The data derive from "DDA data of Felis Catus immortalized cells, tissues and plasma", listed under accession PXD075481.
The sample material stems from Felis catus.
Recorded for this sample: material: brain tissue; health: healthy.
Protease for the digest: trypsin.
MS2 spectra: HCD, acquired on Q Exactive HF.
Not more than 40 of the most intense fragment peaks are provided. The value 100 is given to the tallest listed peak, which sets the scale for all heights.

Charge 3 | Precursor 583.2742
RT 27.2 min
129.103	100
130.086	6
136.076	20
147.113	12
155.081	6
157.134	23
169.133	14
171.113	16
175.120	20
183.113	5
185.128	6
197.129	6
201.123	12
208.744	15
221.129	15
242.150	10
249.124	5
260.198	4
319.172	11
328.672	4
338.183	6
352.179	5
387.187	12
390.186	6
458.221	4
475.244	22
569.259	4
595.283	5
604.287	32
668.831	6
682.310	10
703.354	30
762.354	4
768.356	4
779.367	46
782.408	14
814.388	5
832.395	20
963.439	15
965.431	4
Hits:
  QAKEEAQMEVEHYR (confidence 99%)
PTMs: none
Molecular formula: C73H114N22O26S
Precursor error: +0.7 ppm
Matched intensity: 35%
Cleavages seen: 7 of 13
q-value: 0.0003
From protein: V-type proton ATPase subunit G (ATP6V1G2, A0ABI7ZCS3)
Protein positions: 75-88
Order not shown by the fragments: Q1-Q7
Peak annotations:
m/z 175.120: y1
m/z 338.183: y2
m/z 475.244: y3
m/z 604.287: y4
m/z 703.354: y5
m/z 352.179: y5++
m/z 832.395: y6
m/z 963.439: y7
m/z 458.221: y3-NH3
m/z 814.388: y6-H2O
m/z 569.259: b5-NH3
m/z 768.356: b7-NH3
m/z 387.187: int KEE
m/z 136.076: Y immonium